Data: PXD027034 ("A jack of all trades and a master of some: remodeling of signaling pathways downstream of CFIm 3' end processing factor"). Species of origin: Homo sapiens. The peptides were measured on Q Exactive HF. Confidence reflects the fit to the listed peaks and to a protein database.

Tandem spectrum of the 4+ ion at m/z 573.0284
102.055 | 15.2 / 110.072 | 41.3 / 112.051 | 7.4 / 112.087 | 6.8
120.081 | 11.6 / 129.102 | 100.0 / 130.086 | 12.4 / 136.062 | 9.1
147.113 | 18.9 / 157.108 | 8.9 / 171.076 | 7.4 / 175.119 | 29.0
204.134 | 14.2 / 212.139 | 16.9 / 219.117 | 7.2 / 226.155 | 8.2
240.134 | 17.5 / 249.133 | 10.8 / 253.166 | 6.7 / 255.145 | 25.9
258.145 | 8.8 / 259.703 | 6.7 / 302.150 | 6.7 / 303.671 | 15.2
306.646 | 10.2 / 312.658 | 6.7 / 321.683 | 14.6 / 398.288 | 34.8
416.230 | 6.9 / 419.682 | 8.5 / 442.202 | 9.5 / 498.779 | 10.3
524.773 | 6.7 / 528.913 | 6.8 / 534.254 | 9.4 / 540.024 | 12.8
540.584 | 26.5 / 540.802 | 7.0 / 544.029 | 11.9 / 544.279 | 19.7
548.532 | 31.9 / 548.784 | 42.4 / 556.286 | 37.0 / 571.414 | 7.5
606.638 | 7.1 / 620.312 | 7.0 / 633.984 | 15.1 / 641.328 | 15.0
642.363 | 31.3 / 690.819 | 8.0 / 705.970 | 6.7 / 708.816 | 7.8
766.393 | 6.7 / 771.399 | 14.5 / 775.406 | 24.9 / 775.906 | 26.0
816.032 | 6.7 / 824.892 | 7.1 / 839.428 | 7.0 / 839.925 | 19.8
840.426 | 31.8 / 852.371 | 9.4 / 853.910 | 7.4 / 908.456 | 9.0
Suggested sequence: unknown
Measured neutral mass: 2288.084 Da